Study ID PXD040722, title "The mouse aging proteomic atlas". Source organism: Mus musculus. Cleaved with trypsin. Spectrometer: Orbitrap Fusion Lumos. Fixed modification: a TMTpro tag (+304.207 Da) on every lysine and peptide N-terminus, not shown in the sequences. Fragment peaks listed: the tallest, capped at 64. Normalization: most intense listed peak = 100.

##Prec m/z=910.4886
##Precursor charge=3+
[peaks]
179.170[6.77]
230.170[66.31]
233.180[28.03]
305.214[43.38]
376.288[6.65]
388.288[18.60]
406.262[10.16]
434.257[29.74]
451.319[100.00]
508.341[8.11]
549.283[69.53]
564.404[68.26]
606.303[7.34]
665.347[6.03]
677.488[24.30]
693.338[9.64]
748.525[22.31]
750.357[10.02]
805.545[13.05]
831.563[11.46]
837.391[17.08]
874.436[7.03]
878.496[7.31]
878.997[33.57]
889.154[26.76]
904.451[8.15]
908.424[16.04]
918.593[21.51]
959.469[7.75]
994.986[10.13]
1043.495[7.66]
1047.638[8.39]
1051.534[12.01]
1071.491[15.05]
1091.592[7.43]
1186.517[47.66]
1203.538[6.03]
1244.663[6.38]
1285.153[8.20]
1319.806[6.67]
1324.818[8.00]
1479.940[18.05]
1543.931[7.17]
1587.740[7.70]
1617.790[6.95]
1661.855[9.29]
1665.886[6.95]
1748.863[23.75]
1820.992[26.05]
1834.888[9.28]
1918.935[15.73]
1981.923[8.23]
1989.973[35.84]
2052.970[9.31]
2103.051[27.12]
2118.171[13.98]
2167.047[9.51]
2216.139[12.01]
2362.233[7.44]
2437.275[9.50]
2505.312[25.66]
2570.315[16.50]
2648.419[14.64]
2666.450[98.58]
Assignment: EDGSGSAYDKESM[+15.9949]AIIK, probability 99%
Mass error: +1.1 ppm; Share of listed intensity explained: 50%; Bond coverage: 15 of 16; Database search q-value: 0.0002; Source protein: Ras-related GTP-binding protein C (Rragc, Q99K70); Species: Mus musculus; Measured neutral mass: 2728.444 Da; Residues whose order the peaks leave open: K10-E11
Fragment assignments: 451.319 is y1; 564.404 is y2; 677.488 is y3; 748.525 is y4; 1543.931 is y8; 434.257 is b1; 549.283 is b2; 606.303 is b3; 693.338 is b4; 750.357 is b5; 837.391 is b6; 908.424 is b7; 1071.491 is b8; 1186.517 is b9; 874.436 is b11++; 1834.888 is b12; 1981.923 is b13; 2052.970 is b14; 831.563 is y5-CH4SO; 918.593 is y6-CH4SO; 1047.638 is y7-CH4SO; 1479.940 is y8-CH4SO; 406.262 is a1; 665.347 is a4; 1043.495 is a8; 889.154 is parent-CH4SO+++; 305.214 is intact tag